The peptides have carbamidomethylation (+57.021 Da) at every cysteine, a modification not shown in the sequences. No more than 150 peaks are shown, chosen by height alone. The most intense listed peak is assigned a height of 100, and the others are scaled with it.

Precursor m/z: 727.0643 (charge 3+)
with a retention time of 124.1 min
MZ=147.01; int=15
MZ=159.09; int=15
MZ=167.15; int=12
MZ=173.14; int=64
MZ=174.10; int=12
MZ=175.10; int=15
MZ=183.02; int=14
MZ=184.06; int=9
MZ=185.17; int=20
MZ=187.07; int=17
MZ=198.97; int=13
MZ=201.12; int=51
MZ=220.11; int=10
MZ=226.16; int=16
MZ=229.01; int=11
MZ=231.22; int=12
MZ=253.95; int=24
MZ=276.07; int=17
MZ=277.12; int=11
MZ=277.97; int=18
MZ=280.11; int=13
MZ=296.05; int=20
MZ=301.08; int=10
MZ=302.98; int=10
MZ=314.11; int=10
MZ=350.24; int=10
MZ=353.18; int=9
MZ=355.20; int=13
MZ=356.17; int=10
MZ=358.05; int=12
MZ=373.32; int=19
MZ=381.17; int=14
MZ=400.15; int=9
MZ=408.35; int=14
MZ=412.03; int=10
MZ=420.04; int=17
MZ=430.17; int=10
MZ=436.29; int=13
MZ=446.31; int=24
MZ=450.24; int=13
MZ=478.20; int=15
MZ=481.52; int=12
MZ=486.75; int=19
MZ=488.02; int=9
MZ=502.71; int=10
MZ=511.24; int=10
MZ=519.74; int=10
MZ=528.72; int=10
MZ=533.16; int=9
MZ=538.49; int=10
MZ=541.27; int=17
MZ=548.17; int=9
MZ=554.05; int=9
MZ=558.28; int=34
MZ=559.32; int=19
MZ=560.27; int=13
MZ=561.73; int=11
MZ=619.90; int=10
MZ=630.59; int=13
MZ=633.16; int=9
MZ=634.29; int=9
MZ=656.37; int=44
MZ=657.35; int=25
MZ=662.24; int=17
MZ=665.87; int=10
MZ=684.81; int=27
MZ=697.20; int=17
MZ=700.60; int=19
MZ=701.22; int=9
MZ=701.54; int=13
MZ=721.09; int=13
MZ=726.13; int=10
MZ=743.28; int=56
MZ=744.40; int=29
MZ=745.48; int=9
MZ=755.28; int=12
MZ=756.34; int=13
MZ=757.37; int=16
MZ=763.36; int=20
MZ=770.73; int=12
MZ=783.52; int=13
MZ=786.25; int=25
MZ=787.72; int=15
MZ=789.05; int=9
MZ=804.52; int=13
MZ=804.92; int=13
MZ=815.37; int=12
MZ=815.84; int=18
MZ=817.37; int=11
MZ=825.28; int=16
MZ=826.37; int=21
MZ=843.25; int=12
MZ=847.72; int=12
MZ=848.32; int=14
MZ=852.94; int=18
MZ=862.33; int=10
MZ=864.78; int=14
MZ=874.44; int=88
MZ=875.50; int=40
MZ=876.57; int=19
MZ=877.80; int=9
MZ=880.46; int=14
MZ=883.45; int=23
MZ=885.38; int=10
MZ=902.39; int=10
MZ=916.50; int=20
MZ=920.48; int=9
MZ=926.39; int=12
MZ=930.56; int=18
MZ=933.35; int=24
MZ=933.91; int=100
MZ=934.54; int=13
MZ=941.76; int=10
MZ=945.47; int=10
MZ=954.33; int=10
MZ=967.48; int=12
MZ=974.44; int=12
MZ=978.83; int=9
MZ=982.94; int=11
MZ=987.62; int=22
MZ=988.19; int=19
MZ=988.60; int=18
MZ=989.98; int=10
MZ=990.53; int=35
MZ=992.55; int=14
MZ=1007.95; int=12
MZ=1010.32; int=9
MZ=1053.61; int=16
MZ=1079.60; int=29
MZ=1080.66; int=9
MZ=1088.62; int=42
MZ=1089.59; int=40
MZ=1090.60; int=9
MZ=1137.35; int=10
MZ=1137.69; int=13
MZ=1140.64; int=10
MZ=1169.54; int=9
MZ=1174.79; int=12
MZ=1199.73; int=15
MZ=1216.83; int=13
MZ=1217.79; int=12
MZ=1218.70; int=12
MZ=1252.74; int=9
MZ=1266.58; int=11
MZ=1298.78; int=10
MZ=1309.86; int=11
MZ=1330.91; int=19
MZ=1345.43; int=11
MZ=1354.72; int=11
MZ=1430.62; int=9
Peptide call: LSISGDYNLKTLMSPLGITR [secure]
Modifications: none | Formula: C96H163N25O30S | Calculated mass: 2178.1718 Da | Error: -0.4 ppm | Explained intensity: 28% | Organism: Mus musculus | Precursor neutral mass: 2178.171 Da | Residues the ladder does not order: L1-S2, S4-K10, G17-I18
Ion assignments:
y17^2+: 933.91
y8: 874.44
a2: 173.14
y7: 743.28
b2: 201.12
y6: 656.37
y10: 1088.62
y8 13C: 875.50
y18^2+: 990.53
y7 13C: 744.40
y6 13C: 657.35
y4: 446.31
y9: 987.62
y5: 559.32
y2: 276.07
y1: 175.10
b3: 314.11
b9-H2O: 945.47

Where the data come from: Organism: Mus musculus. The peptides come from proteins digested with trypsin. Expect fragment mass errors of up to 0.5 m/z.